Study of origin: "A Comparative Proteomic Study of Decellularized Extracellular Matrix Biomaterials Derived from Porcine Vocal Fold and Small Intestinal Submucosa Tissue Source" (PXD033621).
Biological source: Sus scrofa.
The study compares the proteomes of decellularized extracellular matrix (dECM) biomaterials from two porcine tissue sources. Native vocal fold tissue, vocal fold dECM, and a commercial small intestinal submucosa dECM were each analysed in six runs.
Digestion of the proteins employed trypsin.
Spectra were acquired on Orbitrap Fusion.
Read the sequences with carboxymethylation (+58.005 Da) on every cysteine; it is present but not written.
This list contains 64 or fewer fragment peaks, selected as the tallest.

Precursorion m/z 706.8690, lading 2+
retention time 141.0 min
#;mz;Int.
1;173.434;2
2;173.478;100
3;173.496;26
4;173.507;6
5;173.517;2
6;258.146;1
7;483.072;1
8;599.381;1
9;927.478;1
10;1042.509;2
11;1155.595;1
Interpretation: SAVLDFIEDYLK [highly likely, 90%]
Modified residues: none; Molecular formula: C66H101N13O21; Matched intensity: 4%; Bond coverage: 3 of 11; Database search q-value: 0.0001; Order taken from the database: S1-V3, F6-K12
Identified fragments:
| m/z | ion |
|---|---|
| 258.15 | b3 |
| 927.48 | y7 |
| 1042.51 | y8 |
| 1155.60 | y9 |